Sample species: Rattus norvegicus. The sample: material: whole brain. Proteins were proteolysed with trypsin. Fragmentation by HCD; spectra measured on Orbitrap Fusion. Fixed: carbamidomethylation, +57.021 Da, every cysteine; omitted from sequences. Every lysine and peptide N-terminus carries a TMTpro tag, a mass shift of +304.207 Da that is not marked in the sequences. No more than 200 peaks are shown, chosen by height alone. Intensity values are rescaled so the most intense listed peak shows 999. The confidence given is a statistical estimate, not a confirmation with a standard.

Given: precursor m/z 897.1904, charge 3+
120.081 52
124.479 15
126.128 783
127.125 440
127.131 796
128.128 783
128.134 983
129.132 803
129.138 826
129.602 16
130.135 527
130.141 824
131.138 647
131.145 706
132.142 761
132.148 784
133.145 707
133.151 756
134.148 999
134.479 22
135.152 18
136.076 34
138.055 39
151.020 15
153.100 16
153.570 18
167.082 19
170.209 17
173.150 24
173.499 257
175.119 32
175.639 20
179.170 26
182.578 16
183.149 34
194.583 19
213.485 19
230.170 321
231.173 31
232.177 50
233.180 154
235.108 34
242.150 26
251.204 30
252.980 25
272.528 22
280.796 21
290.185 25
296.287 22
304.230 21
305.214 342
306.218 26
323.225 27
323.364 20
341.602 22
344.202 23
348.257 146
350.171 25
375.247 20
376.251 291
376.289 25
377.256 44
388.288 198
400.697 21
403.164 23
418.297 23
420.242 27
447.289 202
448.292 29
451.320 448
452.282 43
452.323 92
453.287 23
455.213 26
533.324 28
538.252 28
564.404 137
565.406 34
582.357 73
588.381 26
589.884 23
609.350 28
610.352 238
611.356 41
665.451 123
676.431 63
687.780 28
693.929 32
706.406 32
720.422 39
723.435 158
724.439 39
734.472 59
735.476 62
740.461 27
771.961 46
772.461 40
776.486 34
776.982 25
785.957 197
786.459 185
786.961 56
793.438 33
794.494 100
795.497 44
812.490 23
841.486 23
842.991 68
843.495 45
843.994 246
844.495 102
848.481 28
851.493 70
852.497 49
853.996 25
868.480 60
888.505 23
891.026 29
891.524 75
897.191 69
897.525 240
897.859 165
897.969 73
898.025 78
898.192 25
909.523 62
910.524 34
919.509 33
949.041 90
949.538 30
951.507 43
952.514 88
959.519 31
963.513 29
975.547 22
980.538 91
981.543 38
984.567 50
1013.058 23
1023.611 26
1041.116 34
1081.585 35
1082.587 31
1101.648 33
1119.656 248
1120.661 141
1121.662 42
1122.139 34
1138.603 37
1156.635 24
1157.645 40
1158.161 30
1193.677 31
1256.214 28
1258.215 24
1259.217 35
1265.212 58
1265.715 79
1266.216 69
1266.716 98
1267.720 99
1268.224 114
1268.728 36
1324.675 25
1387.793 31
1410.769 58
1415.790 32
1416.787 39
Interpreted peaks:
- 126.128: reporter ion
- 127.125: reporter ion
- 127.131: reporter ion
- 128.128: reporter ion
- 128.134: reporter ion
- 129.132: reporter ion
- 129.138: reporter ion
- 130.135: reporter ion
- 130.141: reporter ion
- 131.138: reporter ion
- 131.145: reporter ion
- 132.142: reporter ion
- 132.148: reporter ion
- 133.145: reporter ion
- 133.151: reporter ion
- 134.148: reporter ion
- 135.152: reporter ion
- 136.076: immonium Y
- 235.108: AY internal
- 242.150: LQ internal
- 305.214: whole tag
- 306.218: whole tag isotope
- 348.257: a1
- 376.251: b1
- 377.256: b1 isotope
- 447.289: b2
- 448.292: b2 isotope
- 451.320: y1
- 452.323: y1 isotope
- 455.213: PLDE internal
- 564.404: y2
- 565.406: y2 isotope
- 582.357: a3
- 610.352: b3
- 611.356: b3 isotope
- 665.451: y3
- 720.422: ETGK internal
- 723.435: b4
- 724.439: b4 isotope
- 776.486: y8++
- 776.982: y8++ isotope
- 785.957: b9++
- 786.459: b9++ isotope
- 786.961: b9++ 2nd isotope
- 794.494: y4
- 795.497: y4 isotope
- 851.493: b5
- 852.497: b5 isotope
- 891.026: b11++
- 891.524: precursor-NH3+++
- 897.191: precursor+++
- 909.523: y5
- 910.524: y5 isotope
- 963.513: b6-NH3
- 975.547: y12-NH3++
- 980.538: b6
- 981.543: b6 isotope
- 1013.058: b13++
- 1081.585: b7
- 1082.587: b7 isotope
- 1101.648: y7-H2O
- 1119.656: y7
- 1120.661: y7 isotope
- 1121.662: y7 2nd isotope
- 1122.139: y14++
- 1138.603: b8
Proposed peptides:
- AAYLQETGKPLDETLK [almost certain]
Explained intensity: 77%; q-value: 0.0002; Protein: Annexin A1 (Anxa1, P07150); Residues: 82-97; Species: Rattus norvegicus; Measured neutral mass: 2688.549 Da